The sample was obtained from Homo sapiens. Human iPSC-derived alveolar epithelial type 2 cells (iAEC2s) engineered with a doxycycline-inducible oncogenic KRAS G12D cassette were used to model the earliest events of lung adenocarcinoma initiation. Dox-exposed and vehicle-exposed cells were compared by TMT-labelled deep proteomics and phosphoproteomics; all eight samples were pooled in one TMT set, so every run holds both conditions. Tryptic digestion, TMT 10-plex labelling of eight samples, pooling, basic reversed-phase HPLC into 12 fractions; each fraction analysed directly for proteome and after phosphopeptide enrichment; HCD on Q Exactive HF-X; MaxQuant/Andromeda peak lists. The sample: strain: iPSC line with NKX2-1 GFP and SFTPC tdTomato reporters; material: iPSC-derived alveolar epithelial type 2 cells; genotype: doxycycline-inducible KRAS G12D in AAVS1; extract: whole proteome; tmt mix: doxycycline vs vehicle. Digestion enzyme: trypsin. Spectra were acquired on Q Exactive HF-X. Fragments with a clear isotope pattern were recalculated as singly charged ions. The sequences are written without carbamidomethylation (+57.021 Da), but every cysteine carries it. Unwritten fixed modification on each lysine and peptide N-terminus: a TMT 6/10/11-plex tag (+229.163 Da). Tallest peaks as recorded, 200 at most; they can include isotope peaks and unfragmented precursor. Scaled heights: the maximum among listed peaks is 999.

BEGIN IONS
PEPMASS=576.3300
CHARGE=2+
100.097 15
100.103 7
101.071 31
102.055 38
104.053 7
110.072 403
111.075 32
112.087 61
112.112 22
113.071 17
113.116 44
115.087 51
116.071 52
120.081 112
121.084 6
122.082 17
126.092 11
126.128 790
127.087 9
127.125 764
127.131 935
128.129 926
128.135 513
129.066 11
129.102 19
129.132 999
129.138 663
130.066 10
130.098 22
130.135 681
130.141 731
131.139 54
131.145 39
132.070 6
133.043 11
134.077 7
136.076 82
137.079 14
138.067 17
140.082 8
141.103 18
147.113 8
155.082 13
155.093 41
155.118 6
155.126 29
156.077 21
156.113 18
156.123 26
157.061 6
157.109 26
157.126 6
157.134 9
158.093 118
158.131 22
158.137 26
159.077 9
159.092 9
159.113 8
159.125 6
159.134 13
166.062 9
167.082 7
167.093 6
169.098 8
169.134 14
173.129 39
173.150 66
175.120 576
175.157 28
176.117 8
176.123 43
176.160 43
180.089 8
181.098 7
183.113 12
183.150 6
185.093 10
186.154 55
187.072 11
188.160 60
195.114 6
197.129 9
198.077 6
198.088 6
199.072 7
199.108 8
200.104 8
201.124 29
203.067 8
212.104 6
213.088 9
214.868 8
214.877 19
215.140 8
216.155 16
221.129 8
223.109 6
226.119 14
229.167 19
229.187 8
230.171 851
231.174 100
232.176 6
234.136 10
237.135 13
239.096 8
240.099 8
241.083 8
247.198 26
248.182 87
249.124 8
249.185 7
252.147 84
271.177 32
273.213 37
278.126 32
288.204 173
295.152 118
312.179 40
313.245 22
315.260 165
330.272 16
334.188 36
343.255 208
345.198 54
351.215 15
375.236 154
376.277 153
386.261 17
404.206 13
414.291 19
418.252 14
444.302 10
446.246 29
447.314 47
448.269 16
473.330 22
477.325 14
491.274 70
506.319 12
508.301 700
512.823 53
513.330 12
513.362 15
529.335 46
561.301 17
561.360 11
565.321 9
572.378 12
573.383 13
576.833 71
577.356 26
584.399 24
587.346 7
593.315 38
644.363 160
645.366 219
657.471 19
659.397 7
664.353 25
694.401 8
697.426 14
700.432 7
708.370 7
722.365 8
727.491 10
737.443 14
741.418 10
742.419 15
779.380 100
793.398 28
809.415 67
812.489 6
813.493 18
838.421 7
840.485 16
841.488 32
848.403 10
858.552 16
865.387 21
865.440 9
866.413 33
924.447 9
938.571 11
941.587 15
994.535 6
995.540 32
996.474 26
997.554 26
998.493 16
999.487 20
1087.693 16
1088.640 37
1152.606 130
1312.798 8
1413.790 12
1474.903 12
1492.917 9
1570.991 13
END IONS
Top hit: IWDPVHR (prob. 80%) or none of these (prob. 20%)
Peak identities: y(1)+ +R = 175.120, y(2)+ +H = 312.179, y(4)+ +PV = 508.301, y(6)+ +WD = 809.415, b(1)+ +I = 343.255, b(2)+ +W = 529.335, b(3)+ +D = 644.363, b(4)+ +P = 741.418, b(5)+ +V = 840.485, y(1)-H2O+ = 157.109, y(1)-NH3+ = 158.093, y(2)-NH3+ = 295.152, y(4)-NH3+ = 491.274, a(1)+ = 315.260, a(5)+ = 812.489, PVH internal = 334.188, imm(H) = 110.072, imm(R-NH3) = 112.087, imm(W) = 159.092, tag ion = 230.171, reporter ion = 126.128, reporter ion = 127.125, reporter ion = 127.131, reporter ion = 128.129, reporter ion = 128.135, reporter ion = 129.132, reporter ion = 129.138, reporter ion = 130.135, reporter ion = 130.141, reporter ion = 131.139, reporter ion = 131.145, imm(H) isotope = 111.075, y(1)+ isotope = 176.123, tag ion isotope = 231.174, tag ion 2nd isotope = 232.176